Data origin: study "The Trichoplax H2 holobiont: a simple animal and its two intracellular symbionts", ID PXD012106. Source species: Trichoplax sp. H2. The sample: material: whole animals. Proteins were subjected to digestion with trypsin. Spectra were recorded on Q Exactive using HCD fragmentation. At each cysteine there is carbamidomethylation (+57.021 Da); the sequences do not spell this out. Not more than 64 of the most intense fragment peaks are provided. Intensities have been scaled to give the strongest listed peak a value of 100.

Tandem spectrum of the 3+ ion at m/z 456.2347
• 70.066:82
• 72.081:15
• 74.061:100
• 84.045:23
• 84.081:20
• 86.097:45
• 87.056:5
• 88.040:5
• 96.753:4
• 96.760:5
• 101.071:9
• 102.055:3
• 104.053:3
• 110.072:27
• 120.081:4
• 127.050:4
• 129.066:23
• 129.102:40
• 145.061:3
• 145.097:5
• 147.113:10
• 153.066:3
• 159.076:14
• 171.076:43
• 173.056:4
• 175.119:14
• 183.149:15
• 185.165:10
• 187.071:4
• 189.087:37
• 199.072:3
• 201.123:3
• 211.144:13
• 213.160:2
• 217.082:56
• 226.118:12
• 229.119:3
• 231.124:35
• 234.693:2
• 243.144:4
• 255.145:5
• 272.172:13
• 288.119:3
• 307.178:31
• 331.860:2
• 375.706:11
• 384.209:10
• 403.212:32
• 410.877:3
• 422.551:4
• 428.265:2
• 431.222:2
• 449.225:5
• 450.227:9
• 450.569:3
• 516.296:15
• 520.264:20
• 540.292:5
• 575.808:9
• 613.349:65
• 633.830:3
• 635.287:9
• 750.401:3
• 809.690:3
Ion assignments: 175.119 y1, 272.172 y2, 403.212 y3, 516.296 y4, 613.349 y5, 307.178 y5²⁺, 750.401 y6, 375.706 y6²⁺, 540.292 y9²⁺, 575.808 y10²⁺, 384.209 y10³⁺, 422.551 y11³⁺, 217.082 b2, 288.119 b3, 255.145 y2-NH3, 199.072 b2-H2O, 74.061 a1, 189.087 a2, 450.227 p-H2O³⁺, 159.076 AS internal, 183.149 PL-CO internal, 187.071 DA internal, 211.144 PL internal, 243.144 NK internal, 70.066 Imm-P, 84.081 Imm-K-NH3, 86.097 Imm-L/I, 87.056 Imm-N, 88.040 Imm-D, 104.053 Imm-M, 110.072 Imm-H
Matches: {"TDASNKHPLMPR": "99%"}
Mods: none; Molecular formula: C57H95N19O18S; Calculated mass: 1365.6823 Da; Precursor error: -0.0 ppm; Explained intensity: 67%; Source protein: Dolichyl-diphosphooligosaccharide--protein glycosyltransferase subunit 1 (TRIADDRAFT_56383, B3RXZ4); Location: 39-50; Measured neutral mass: 1365.682 Da; Order taken from the database: S4-K6